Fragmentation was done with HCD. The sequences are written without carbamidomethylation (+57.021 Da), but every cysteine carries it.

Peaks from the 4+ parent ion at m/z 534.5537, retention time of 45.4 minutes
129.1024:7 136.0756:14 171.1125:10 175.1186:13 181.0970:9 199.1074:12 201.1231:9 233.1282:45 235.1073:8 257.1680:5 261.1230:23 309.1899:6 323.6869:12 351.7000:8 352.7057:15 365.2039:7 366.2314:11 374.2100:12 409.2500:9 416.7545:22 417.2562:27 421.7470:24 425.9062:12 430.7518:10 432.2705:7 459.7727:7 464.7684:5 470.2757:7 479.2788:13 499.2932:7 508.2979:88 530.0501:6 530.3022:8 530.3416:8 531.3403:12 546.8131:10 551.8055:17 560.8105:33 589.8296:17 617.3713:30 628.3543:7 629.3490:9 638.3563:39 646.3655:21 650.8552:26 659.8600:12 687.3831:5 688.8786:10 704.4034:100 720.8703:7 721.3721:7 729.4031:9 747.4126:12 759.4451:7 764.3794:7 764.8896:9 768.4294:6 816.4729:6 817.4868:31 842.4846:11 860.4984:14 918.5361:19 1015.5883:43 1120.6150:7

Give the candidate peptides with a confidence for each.
RFKVDLTPYPTISSINKR, probability 99%

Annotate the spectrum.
[(136.0756, "immonium Y"), (171.1125, "internal TP-CO"), (175.1186, "y1+"), (181.0970, "internal TP-H2O"), (199.1074, "internal TP"), (201.1231, "internal IS"), (233.1282, "internal PY-CO"), (257.1680, "b4-H2O++"), (261.1230, "internal PY"), (309.1899, "y5++"), (323.6869, "b5++"), (352.7057, "y6++"), (374.2100, "b9+++"), (409.2500, "y7++"), (417.2562, "y3+"), (421.7470, "b7-H2O++"), (425.9062, "y11+++"), (430.7518, "b7++"), (432.2705, "b3+"), (459.7727, "y8++"), (470.2757, "b8-H2O++"), (479.2788, "b8++"), (499.2932, "y9-H2O++"), (508.2979, "y9++"), (530.0501, "parent-H2O++++"), (530.3022, "parent-NH3++++"), (530.3416, "y4+"), (531.3403, "b4+"), (551.8055, "b9-H2O++"), (560.8105, "b9++"), (589.8296, "y10++"), (617.3713, "y5+"), (628.3543, "b5-H2O+"), (638.3563, "y11++"), (646.3655, "b5+"), (650.8552, "b11-H2O++"), (659.8600, "b11++"), (687.3831, "y6-NH3+"), (688.8786, "y12++"), (704.4034, "y6+"), (759.4451, "b6+"), (817.4868, "y7+"), (842.4846, "b7-H2O+"), (860.4984, "b7+"), (918.5361, "y8+"), (1015.5883, "y9+"), (1120.6150, "b9+")]

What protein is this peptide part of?
Maleylacetoacetate isomerase (GSTZ1, O43708), residues 175 to 192.